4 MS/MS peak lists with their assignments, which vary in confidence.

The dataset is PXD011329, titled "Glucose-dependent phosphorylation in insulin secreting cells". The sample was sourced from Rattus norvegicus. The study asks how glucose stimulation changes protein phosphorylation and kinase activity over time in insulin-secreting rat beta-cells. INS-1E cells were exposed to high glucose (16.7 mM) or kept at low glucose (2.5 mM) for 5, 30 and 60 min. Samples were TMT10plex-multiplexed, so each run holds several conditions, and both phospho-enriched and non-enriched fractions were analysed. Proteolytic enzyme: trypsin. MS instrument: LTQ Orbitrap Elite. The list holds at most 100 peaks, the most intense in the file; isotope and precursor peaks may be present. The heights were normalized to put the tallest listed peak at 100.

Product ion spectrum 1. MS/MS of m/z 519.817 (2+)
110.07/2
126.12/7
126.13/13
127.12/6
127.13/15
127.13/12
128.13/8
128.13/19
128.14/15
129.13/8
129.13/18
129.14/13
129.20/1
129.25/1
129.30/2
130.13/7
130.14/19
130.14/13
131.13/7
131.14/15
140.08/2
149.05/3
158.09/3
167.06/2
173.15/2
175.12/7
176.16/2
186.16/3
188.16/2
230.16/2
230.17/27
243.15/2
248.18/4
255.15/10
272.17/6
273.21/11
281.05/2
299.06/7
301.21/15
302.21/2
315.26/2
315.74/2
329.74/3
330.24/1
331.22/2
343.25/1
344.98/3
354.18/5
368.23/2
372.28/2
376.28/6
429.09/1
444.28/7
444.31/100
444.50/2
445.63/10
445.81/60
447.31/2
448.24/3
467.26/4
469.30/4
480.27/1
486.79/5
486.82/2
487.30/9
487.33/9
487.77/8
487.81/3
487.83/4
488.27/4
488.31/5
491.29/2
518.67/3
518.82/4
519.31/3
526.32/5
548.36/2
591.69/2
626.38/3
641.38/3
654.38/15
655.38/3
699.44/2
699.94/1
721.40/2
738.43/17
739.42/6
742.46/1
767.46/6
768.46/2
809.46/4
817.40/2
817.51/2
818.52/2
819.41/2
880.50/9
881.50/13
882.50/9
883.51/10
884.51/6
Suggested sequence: (tmt)-APAGQLPR
Probability: 0.99
Theoretical neutral mass: 1037.6185 Da
Identified fragments:
126.12,reporter ion
126.13,reporter ion
127.12,reporter ion
127.13,reporter ion
127.13,reporter ion
128.13,reporter ion
128.13,reporter ion
128.14,reporter ion
129.13,reporter ion
129.13,reporter ion
129.14,reporter ion
130.13,reporter ion
130.14,reporter ion
130.14,reporter ion
131.13,reporter ion
131.14,reporter ion
158.09,y1-NH3
175.12,y1
230.17,tag ion
255.15,y2-NH3
272.17,y2
273.21,a1
301.21,b1
302.21,b1 iso1
354.18,PAGQ internal
368.23,y3-NH3
467.26,PAGQL internal
469.30,b3
526.32,b4
626.38,a5
641.38,y6
654.38,b5
655.38,b5 iso1
721.40,y7-NH3
738.43,y7
739.42,y7 iso1
767.46,b6
768.46,b6 iso1

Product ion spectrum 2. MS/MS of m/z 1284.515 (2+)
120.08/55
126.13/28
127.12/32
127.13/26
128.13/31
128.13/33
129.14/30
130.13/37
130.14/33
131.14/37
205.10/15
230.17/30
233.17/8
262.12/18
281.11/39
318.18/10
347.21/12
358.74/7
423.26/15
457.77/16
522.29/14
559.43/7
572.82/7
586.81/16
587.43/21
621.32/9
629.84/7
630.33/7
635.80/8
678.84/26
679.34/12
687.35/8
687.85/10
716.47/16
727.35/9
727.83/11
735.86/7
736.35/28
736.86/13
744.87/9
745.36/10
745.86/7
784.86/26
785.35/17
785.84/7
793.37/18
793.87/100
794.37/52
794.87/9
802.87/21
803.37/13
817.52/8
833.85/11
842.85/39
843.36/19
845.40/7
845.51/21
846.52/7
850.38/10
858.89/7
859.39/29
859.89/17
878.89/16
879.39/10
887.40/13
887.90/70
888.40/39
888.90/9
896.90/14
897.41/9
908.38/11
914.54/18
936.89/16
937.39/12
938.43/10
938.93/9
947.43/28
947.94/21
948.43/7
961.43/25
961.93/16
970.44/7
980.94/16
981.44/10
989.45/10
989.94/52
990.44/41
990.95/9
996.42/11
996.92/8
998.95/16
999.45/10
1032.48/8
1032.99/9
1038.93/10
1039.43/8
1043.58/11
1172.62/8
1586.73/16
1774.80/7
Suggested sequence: (tmt)-K(tmt)EES(ph)EES(ph)DDDMGFGLFD
Probability: 0.99
Theoretical neutral mass: 2567.0106 Da
Identified fragments:
120.08,immonium F
126.13,reporter ion
127.12,reporter ion
127.13,reporter ion
128.13,reporter ion
128.13,reporter ion
129.14,reporter ion
130.13,reporter ion
130.14,reporter ion
131.14,reporter ion
230.17,tag ion
262.12,GFG internal
281.11,y2
318.18,FGL internal
559.43,a1
587.43,b1
716.47,b2
727.83,b8-H3PO4^2
817.52,a3
842.85,b10-H3PO4^2
843.36,b10-H3PO4^2 iso1
845.51,b3
846.52,b3 iso1
908.38,b11-H3PO4^2
914.54,b4-H3PO4
936.89,b12-H3PO4^2
937.39,b12-H3PO4^2 iso1
1038.93,b14-H3PO4^2
1039.43,b14-H3PO4^2 iso1
1043.58,b5-H3PO4
1172.62,b6-H3PO4

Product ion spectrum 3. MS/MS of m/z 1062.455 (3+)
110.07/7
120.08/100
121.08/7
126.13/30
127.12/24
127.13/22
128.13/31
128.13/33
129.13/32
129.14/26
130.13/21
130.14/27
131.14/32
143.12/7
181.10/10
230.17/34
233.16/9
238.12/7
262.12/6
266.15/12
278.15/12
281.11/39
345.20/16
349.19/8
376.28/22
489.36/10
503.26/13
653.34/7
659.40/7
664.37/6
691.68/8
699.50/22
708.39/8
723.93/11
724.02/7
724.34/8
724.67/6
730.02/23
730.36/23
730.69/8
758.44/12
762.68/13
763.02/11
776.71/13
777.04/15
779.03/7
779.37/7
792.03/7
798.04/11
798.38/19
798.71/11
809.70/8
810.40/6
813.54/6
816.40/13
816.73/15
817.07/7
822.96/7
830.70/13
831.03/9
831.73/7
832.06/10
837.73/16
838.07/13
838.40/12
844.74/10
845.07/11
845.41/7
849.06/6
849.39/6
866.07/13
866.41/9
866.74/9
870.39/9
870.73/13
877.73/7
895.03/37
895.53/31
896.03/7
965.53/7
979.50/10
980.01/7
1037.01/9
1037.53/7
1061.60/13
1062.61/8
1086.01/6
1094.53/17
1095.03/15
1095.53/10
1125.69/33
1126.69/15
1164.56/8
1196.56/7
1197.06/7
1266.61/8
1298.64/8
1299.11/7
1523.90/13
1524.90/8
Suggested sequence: (tmt)-DEK(tmt)K(tmt)EES(ph)EES(ph)DDDM(ox)GFGLFD
Probability: 0.90
Theoretical neutral mass: 3184.3329 Da
Identified fragments:
120.08,immonium F
121.08,immonium F iso1
126.13,reporter ion
127.12,reporter ion
127.13,reporter ion
128.13,reporter ion
128.13,reporter ion
129.13,reporter ion
129.14,reporter ion
130.13,reporter ion
130.14,reporter ion
131.14,reporter ion
230.17,tag ion
262.12,GFG internal
281.11,y2
345.20,b1
659.40,b5^2
723.93,b6^2
758.44,b7-H3PO4^2
822.96,b8-H3PO4^2

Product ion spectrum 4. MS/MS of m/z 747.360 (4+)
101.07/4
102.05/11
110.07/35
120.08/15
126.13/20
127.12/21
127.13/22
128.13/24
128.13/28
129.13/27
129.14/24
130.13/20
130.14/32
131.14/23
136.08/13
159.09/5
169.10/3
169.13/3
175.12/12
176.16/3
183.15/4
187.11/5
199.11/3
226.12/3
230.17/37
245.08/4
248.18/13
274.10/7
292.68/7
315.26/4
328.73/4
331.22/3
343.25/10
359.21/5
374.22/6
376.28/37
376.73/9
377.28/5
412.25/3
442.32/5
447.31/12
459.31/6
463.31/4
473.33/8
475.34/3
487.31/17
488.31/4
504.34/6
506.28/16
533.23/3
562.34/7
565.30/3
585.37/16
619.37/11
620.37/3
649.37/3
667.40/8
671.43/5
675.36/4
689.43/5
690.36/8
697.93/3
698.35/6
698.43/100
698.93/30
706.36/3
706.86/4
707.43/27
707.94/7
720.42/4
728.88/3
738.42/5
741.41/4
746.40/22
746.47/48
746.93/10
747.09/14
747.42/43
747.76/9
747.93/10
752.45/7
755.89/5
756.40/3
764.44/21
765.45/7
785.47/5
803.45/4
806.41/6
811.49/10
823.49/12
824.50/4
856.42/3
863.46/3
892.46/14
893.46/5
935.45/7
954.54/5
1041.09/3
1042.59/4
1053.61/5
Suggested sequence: (tmt)-GSLPPAALES(ph)SDSTNTTIEDEDAK(tmt)
Probability: 0.20
Runners-up: (tmt)-GSLPPAALESSDS(ph)TNTTIEDEDAK(tmt) (prob. 0.20); (tmt)-GSLPPAALESS(ph)DSTNTTIEDEDAK(tmt) (prob. 0.20); (tmt)-GSLPPAALESSDSTNTT(ph)IEDEDAK(tmt) (prob. 0.15); another sequence or form (prob. 0.25)
Identified fragments for the first candidate:
102.05,immonium E
126.13,reporter ion
127.12,reporter ion
127.13,reporter ion
128.13,reporter ion
128.13,reporter ion
129.13,reporter ion
129.14,reporter ion
130.13,reporter ion
130.14,reporter ion
131.14,reporter ion
230.17,tag ion
374.22,b2
376.28,y1
377.28,y1 iso1
447.31,y2
459.31,a3
487.31,b3
488.31,b3 iso1
562.34,y3
752.45,b6
806.41,y5
823.49,b7
935.45,y6